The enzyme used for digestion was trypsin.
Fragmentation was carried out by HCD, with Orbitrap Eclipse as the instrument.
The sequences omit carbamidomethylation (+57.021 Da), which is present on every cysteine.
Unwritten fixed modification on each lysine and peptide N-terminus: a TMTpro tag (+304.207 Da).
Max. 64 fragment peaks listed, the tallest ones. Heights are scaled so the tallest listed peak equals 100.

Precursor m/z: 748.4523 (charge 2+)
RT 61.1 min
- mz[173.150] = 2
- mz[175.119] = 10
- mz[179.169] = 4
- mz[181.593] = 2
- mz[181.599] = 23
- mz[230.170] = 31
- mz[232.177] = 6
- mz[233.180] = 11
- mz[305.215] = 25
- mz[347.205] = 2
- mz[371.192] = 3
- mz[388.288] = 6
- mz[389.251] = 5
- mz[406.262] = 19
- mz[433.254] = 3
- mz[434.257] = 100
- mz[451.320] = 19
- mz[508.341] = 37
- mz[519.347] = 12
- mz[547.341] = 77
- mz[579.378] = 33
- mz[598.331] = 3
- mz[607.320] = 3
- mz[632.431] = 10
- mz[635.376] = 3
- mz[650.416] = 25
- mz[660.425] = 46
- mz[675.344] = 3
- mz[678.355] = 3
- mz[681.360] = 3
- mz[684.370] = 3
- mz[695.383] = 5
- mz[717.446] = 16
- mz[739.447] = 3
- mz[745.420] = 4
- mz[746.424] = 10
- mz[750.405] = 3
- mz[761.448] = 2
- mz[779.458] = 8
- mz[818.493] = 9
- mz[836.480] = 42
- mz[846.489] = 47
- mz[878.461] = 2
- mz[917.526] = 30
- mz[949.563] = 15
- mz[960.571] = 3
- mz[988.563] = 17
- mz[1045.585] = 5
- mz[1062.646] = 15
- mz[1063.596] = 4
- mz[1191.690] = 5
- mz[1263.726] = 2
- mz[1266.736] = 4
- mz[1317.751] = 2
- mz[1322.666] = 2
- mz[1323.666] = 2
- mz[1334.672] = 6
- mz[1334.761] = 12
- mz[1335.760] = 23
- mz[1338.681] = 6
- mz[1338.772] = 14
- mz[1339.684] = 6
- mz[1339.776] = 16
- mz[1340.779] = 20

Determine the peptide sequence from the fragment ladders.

The precursor has m/z 748.4523 and charge 2+, which gives a neutral mass of 1494.890 Da.

In the y series, reading runs from the C-terminus and begins at water plus a proton (19.018):
y1 451.320: +432.302 = K(+304.21)
y2 508.341: +57.021 = G
y3 579.378: +71.037 = A
y4 650.416: +71.038 = A
y5 779.458: +129.042 = E
y6 836.480: +57.022 = G
y7 949.563: +113.083 = L/I
y8 1062.646: +113.083 = L/I
MH+ minus the last y ion: 433.25 = E with the terminal +304.21

b-ion ladder, read starting at the N-terminus, from a single proton (1.007):
b1 434.257: +433.250 = E with the terminal +304.21
b2 547.341: +113.084 = L/I
b3 660.425: +113.084 = L/I
b4 717.446: +57.021 = G
b5 846.489: +129.043 = E
b6 917.526: +71.037 = A
b7 988.563: +71.037 = A
b8 1045.585: +57.022 = G
Going from the last b ion to the whole peptide (MH+ minus water): 432.30 = K(+304.21)

Match: ELIGEAAGK, calculated mass 1494.890 Da. Note that the steps do not separate L from I.

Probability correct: 0.99
Peak assignments:
  305.215 tag ion
  371.192 int IGEA
  406.262 a1
  434.257 b1
  451.320 y1
  508.341 y2
  519.347 a2
  547.341 b2
  579.378 y3
  632.431 a3
  650.416 y4
  660.425 b3
  717.446 b4
  739.447 precursor-H2O 2+
  761.448 y5-H2O
  779.458 y5
  818.493 a5
  836.480 y6
  846.489 b5
  917.526 b6
  949.563 y7
  960.571 a7
  988.563 b7
  1045.585 b8
  1062.646 y8